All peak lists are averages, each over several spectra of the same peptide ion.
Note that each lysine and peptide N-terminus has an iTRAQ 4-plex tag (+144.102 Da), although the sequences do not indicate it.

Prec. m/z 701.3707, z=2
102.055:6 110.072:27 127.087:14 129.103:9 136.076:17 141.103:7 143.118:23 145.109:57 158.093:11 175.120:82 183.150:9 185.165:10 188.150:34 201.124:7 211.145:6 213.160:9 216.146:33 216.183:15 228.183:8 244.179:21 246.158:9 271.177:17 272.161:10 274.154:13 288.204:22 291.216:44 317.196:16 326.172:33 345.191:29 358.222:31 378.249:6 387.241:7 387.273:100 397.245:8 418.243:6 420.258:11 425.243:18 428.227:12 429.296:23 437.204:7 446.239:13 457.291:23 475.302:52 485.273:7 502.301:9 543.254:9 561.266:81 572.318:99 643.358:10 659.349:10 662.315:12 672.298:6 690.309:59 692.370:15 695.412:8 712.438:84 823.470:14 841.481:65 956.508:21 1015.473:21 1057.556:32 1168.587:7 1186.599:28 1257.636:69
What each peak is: 102.055 E immonium, 145.109 cleaved tag, 158.093 y1-NH3, 175.120 y1, 183.150 int(PI-CO), 185.165 int(VL-CO), 188.150 a1, 211.145 int(PI), 213.160 int(VL), 216.146 b1, 271.177 y2-NH3, 288.204 y2, 317.196 a2, 326.172 int(PID), 345.191 b2, 387.273 y3, 418.243 a3, 425.243 int(PIDV), 428.227 b3-H2O, 446.239 b3, 485.273 y4-NH3, 502.301 y4, 543.254 b4-H2O, 561.266 b4, 662.315 a5, 672.298 b5-H2O, 690.309 b5, 692.370 parent-H2O^2, 695.412 y6-NH3, 712.438 y6, 823.470 y7-H2O, 841.481 y7, 956.508 y8, 1015.473 b8, 1057.556 y9, 1168.587 y10-H2O, 1186.599 y10
Plausible peptides: {"AETDEPIDVLR": "very strong"}
Mods: only the fixed ones
Molecular formula: C57[13C]3H100N15[15N]O22
Calculated mass: 1400.7269 Da
Share of listed intensity explained: 63%
Order taken from the database: P6-I7

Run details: organism=Plasmodium falciparum. The data were collected using HCD fragmentation.